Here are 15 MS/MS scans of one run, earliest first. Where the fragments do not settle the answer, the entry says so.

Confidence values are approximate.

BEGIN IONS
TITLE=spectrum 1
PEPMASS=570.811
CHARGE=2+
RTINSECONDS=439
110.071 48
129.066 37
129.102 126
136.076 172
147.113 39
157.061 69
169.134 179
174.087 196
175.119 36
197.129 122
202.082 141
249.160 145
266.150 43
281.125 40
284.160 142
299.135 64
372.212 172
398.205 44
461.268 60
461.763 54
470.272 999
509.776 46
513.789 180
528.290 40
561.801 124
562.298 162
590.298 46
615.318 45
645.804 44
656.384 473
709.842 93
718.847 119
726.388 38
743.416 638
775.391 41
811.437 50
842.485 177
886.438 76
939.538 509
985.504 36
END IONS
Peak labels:
147.11  y1 +K
656.38  y5
743.42  y6 +S
372.21  y6++
842.49  y7 +V
939.54  y8 +P
470.27  y8++
513.79  y9++ +S
202.08  b2 +NS
299.14  b3 +P
398.21  b4 +V
129.10  y1-H2O
726.39  y6-NH3
461.27  y8-H2O++
461.76  y8-NH3++
281.13  b3-H2O
174.09  a2
561.80  precursor-H2O++
562.30  precursor-NH3++
169.13  internal PV-CO
197.13  internal PV
266.15  internal SPV-H2O
284.16  internal SPV
Best hit: NSPVSPQQRK
Certainty: very strong, 99%
Lower-ranked matches: none found
PTMs: none
Chemical formula: C47H81N17O16
Protein: Alpha-2-macroglobulin domain protein (Amuc_1565, B2ULJ9)
Organism: Akkermansia muciniphila

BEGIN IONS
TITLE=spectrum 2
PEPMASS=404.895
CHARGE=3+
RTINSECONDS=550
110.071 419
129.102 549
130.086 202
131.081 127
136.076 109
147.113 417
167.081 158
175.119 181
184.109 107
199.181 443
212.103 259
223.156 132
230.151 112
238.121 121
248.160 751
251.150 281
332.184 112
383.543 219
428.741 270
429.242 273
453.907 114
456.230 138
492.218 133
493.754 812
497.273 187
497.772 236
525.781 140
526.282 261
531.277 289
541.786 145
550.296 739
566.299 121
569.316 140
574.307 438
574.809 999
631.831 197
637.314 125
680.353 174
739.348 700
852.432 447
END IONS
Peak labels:
147.11  y1 +K
248.16  y2 +T
531.28  y5 +PAD
493.75  y9++
550.30  y10++ +L
129.10  y1-H2O
130.09  y1-NH3
230.15  y2-H2O
541.79  y10-NH3++
199.18  a2
456.23  internal GRNQ
Best hit: LLGRNQPADTK
Certainty: very strong, 99%
Lower-ranked matches: none found
PTMs: none
Chemical formula: C51H89N17O17
Protein: N-acetyl-gamma-glutamyl-phosphate reductase (argC, B2UKZ6)
Organism: Akkermansia muciniphila

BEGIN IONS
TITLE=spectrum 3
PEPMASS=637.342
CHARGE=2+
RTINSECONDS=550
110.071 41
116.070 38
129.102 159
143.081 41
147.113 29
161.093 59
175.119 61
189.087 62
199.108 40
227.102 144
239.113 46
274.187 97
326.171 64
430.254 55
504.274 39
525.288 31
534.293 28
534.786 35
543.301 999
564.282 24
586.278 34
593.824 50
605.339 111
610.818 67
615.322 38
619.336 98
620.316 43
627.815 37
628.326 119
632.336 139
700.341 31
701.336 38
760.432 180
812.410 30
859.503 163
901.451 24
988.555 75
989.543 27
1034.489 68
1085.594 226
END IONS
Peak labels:
175.12  y1 +R
274.19  y2 +V
504.27  y4 +TE
632.34  y5 +Q
760.43  y6 +K
859.50  y7 +V
430.25  y7++
1085.59  y9 +PE
543.30  y9++
593.82  y10++ +T
189.09  b2 +ST
534.29  y9-H2O++
534.79  y9-NH3++
161.09  a2
199.11  internal TP
227.10  internal PE
326.17  internal PEV
Best hit: STPEVKQTEVR
Certainty: very strong, 99%
Lower-ranked matches: none found
PTMs: none
Chemical formula: C53H92N16O20
Protein: threonine ammonia-lyase (Amuc_0585, B2UPE5)
Organism: Akkermansia muciniphila

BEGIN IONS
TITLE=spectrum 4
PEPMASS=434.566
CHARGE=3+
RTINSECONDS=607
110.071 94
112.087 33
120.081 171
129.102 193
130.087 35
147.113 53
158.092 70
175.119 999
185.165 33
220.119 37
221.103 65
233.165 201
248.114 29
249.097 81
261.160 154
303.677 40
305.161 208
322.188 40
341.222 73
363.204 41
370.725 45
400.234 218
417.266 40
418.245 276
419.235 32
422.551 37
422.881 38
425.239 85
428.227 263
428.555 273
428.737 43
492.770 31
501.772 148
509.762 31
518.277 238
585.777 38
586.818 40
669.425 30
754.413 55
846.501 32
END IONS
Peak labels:
147.11  y1 +K
370.73  y6++
501.77  y8++ +FD
586.82  y10++ +GL
129.10  y1-H2O
130.09  y1-NH3
419.24  y7-H2O++
492.77  y8-H2O++
428.56  precursor-H2O+++
110.07  Imm-H
120.08  Imm-F
Best hit: EGLFDAEHKKK
Certainty: strong, 85%
Lower-ranked matches: QHWKDRFQR as its M+1 isotope [very weak, 5%]
PTMs: none
Chemical formula: C58H92N16O18
Protein: Exodeoxyribonuclease 7 large subunit (xseA, B2UMI1)
Organism: Akkermansia muciniphila

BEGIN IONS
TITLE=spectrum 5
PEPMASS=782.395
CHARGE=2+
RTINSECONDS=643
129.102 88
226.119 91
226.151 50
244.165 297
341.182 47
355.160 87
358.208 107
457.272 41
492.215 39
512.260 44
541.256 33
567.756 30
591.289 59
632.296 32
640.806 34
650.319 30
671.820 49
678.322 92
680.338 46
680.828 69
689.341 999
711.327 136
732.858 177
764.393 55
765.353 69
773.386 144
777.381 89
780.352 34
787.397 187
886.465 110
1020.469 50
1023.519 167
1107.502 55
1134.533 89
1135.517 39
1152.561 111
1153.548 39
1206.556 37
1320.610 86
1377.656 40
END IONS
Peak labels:
244.17  y2 +PK
358.21  y3 +N
457.27  y4 +V
787.40  y7 +SNE
886.47  y8 +V
1023.52  y9 +H
512.26  y9++
1152.56  y10 +E
640.81  y11++ +Q
1377.66  y12 +P
689.34  y12++
732.86  y13++ +S
541.26  b5
678.32  b6 +H
777.38  b7 +V
1107.50  b10 +SNE
1206.56  b11 +V
1320.61  b12 +N
129.10  y1-H2O
341.18  y3-NH3
1134.53  y10-H2O
1135.52  y10-NH3
632.30  y11-NH3++
680.34  y12-H2O++
680.83  y12-NH3++
650.32  a6
773.39  precursor-H2O++
226.12  internal PQ
355.16  internal PQE
492.22  internal PQEH
591.29  internal PQEHV
Best hit: VSPQEHVSNEVNPK
Certainty: very strong, 99%
Lower-ranked matches: none found
PTMs: none
Chemical formula: C66H106N20O24
Protein: Fmu (Sun) domain protein (Amuc_0098, B2ULP9)
Organism: Akkermansia muciniphila

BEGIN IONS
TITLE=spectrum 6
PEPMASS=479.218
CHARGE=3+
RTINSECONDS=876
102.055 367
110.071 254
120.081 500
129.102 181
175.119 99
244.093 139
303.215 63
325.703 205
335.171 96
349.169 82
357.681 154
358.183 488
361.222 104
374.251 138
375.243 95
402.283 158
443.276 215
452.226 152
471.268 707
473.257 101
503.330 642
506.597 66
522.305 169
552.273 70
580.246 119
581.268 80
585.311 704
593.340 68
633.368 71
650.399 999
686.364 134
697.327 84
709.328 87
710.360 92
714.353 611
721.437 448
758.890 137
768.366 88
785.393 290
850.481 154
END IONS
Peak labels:
175.12  y1 +R
452.23  y4 +GYG
581.27  y5 +E
709.33  y7 +GA
580.25  b6
102.06  Imm-E
110.07  Imm-H
120.08  Imm-F
Best hit: HEQGGAFGAEGYGR
Certainty: strong, 90%
Lower-ranked matches: none found
PTMs: none
Chemical formula: C61H86N20O21
Protein: Acetolactate synthase (Amuc_1650, B2UM25)
Organism: Akkermansia muciniphila
Probably mixed in: RGSGINEAFTVRK, 3+, precursor 478.93. Ions: y2 303.22, b4 358.18, y3 402.28, b5 471.27, y4 503.33, b6 585.31, y5 650.40, b7 714.35, y6 721.44, b8 785.39, y7 850.48

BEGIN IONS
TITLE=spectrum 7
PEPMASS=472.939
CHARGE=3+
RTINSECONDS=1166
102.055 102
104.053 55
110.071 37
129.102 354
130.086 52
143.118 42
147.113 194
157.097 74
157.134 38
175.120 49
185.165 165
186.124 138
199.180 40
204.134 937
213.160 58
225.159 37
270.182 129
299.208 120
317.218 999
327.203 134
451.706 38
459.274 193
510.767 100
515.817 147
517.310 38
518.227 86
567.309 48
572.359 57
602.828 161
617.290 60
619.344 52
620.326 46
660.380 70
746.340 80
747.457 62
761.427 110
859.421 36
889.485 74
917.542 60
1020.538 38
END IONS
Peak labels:
175.12  y1 +R
660.38  y6
761.43  y7 +T
889.49  y8 +Q
510.77  y9++ +M
567.31  y10++ +L
602.83  y11++ +A
213.16  b2 +LV
185.17  a2
104.05  Imm-M
Best hit: LVALMQTGKVNSR
Certainty: very strong, 99%
Lower-ranked matches: none found
PTMs: none
Chemical formula: C60H109N19O18S
Protein: Uncharacterized protein (Amuc_1945, B2UNP2)
Organism: Akkermansia muciniphila

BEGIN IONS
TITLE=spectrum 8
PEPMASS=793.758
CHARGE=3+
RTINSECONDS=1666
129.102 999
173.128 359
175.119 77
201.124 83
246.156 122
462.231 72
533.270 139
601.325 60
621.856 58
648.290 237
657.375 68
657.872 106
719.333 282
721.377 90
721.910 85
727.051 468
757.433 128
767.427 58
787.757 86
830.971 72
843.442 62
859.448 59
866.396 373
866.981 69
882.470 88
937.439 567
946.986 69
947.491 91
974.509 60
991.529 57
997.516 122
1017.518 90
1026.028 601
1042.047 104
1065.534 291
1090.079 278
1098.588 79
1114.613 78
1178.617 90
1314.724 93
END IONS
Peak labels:
175.12  y1 +R
246.16  y2 +A
462.23  y4 +SE
648.29  y6 +GE
719.33  y7 +A
866.40  y8 +F
937.44  y9 +A
1065.53  y10 +K
533.27  y10++
1178.62  y11 +L
767.43  y14++ +KNL
882.47  y16++ +TE
946.99  y17++ +E
997.52  y18++ +T
1026.03  y19++ +G
1090.08  y20++ +K
727.05  y20+++
201.12  b2 +SI
974.51  b9
601.33  b11++ +NL
1314.72  b12 +L
657.87  b12++
721.91  b13++ +K
757.43  b14++ +A
830.97  b15++ +F
1017.52  y19-NH3++
173.13  a2
787.76  precursor-H2O+++
947.49  y17++ 13C
Best hit: SIKGTETEKNLLKAFAGESEAR
Certainty: very strong, 99%
Lower-ranked matches: none found
PTMs: none
Chemical formula: C102H171N29O36
Protein: Rubrerythrin (Amuc_2072, B2UPB0)
Organism: Akkermansia muciniphila

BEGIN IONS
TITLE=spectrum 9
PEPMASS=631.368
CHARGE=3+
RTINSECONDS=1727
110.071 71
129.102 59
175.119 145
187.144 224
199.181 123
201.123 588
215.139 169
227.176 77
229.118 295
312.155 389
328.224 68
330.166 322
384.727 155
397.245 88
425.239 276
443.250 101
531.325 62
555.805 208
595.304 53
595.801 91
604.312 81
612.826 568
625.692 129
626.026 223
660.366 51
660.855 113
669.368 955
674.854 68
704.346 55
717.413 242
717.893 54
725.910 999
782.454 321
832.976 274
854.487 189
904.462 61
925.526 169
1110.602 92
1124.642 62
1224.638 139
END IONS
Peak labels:
175.12  y1 +R
1124.64  y9
384.73  b6++
625.69  precursor-NH3+++
626.03  precursor-NH3+++ 13C
Best hit: LRNRLDELVGYKFIR
Certainty: weak, 60%
Lower-ranked matches: none found

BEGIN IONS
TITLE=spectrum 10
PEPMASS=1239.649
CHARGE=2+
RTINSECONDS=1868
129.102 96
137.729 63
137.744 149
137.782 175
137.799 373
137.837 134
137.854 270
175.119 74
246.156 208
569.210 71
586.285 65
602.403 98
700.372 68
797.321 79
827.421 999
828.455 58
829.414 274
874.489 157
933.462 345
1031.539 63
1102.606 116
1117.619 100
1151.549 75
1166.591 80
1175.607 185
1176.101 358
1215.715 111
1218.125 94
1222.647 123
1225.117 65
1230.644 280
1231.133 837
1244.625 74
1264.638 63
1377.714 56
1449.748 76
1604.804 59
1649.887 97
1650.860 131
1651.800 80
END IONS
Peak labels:
874.49  y8
1102.61  y10 +LD
1649.89  y14
829.41  b8
1604.80  b14
1166.59  b21++
129.10  y1-H2O
1244.63  b11-NH3
1230.64  precursor-H2O++
1231.13  precursor-NH3++
Best hit: STKRPGSDLRYDLDITLEEAAK
Certainty: weak, 60%
Lower-ranked matches: none found

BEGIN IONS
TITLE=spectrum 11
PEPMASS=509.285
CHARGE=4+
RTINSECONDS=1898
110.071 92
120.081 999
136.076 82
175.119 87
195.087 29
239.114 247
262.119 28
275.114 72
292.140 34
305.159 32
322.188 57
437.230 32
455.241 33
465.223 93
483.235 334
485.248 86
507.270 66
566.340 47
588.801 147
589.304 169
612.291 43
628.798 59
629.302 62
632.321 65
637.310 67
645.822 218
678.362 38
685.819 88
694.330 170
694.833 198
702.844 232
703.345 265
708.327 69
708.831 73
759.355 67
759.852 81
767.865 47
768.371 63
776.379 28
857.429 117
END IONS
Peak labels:
175.12  y1 +R
678.36  y12++
566.34  b6
120.08  b2-NH3++
110.07  Imm-H
Best hit: RVAPAALDAMIEKVGLSHR
Certainty: weak, 60%
Lower-ranked matches: none found
Probably mixed in: HTPFFNNYRPQFYFR, 4+, precursor 509.25. Ions: b2 239.11, y2 322.19, b4 483.24, y3 485.25, y4 632.32, y6 857.43

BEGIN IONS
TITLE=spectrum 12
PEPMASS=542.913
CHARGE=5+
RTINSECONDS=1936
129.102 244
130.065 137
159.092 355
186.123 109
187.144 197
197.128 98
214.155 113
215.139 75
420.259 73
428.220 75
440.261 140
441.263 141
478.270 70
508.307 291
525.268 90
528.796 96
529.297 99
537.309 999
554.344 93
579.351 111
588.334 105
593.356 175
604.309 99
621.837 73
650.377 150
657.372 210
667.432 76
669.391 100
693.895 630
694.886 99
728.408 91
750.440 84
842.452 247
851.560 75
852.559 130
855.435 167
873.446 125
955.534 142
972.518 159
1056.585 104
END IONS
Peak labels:
657.37  y5
728.41  y6 +A
842.45  y7 +N
955.53  y8 +L
478.27  y8++
1056.59  y9 +T
528.80  y9++
621.84  y10++ +W
186.12  b2 +GK
588.33  b6
579.35  b11++
129.10  y1-H2O
669.39  b13-H2O++
159.09  Imm-W
529.30  y9++ 13C
Best hit: GKITSTLTLKNPTLWTLNAPHLYK
Certainty: strong, 90%
Lower-ranked matches: none found
PTMs: none
Chemical formula: C126H204N32O34
Protein: Glycoside hydrolase family 2 sugar binding (Amuc_0290, B2UMS6)
Organism: Akkermansia muciniphila

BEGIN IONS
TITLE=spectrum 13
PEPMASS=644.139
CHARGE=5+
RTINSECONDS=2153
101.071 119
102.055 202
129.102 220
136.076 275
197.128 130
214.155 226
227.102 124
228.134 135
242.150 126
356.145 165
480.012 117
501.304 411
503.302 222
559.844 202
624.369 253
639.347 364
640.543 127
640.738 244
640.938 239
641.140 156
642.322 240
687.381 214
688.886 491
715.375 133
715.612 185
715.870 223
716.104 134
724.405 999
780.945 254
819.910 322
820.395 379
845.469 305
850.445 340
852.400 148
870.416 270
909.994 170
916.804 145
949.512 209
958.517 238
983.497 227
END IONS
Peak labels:
503.30  y8++
559.84  y9++ +I
624.37  y10++ +E
688.89  y11++ +E
724.41  y12++ +A
780.95  y13++ +I
845.47  y14++ +E
909.99  y15++ +E
958.52  y16++ +P
639.35  y16+++
916.80  y23+++
242.15  b2 +QL
949.51  y16-H2O++
642.32  b11-H2O++
101.07  a1
214.16  a2
640.54  precursor-H2O^5
640.74  precursor-NH3^5
197.13  internal PV
227.10  internal EP
228.13  internal VQ
356.15  internal PEE
102.06  Imm-E
136.08  Imm-Y
640.94  precursor-NH3^5 13C
641.14  precursor-NH3^5 13C2
Best hit: QLVQEYGREPTPEEIAEEIHLPVERVR
Certainty: strong, 90%
Lower-ranked matches: none found
PTMs: none
Chemical formula: C141H226N40O46
Protein: RNA polymerase sigma factor SigA (sigA, B2UM02)
Organism: Akkermansia muciniphila
Probably mixed in: EGGIREPMIVYWPGVTK, 3+, precursor 644.68. Ions: y5 501.30, y6 687.38, y7 850.45, b8 870.42, b9 983.50

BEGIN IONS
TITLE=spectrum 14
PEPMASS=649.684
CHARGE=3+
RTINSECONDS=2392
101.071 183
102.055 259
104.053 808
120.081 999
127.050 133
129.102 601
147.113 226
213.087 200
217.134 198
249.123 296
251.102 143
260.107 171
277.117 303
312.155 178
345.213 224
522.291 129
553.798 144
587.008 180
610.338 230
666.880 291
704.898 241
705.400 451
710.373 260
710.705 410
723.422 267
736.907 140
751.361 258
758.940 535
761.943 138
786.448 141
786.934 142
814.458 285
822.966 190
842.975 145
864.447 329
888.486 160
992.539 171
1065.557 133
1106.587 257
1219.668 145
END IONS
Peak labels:
147.11  y1 +K
522.29  y4 +EFV
129.10  y1-H2O
101.07  Imm-Q
102.06  Imm-E
104.05  Imm-M
120.08  Imm-F
Best hit: GDMQALLLNKINNEFVK
Certainty: weak, 60%
Lower-ranked matches: none found

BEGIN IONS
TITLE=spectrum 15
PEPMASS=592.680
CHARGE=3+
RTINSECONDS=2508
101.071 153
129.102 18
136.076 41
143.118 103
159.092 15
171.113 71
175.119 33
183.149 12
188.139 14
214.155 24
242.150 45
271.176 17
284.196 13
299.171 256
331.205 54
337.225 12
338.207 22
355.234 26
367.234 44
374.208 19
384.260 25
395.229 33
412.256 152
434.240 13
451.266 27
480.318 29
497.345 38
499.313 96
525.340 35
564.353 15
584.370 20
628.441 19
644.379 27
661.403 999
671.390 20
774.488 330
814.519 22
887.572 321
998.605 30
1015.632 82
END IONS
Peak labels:
628.44  y6
814.52  y7 +W
671.39  b6
129.10  y1-H2O
101.07  Imm-Q
136.08  Imm-Y
159.09  Imm-W
Best hit: KGLMLQYQWGVLVLK
Certainty: weak, 60%
Lower-ranked matches: none found
Probably mixed in: GLQLLPIYIR, 2+, precursor 593.37. Ions: b2 171.11, y1 175.12, b3 299.17, b4 412.26, y3 451.27, b5 525.34, y4 564.35, y5 661.40, y6 774.49, y7 887.57, y8 1015.63

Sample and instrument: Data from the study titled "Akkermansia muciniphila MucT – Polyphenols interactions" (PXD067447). Origin (species): Akkermansia muciniphila ATCC BAA-835. Sample details: strain: MucT (ATCC BAA-835); material: cells; medium: basal medium; treatment: vehicle control; time: 21 h. The proteins were cleaved with trypsin. Setup: Orbitrap Exploris 480, HCD.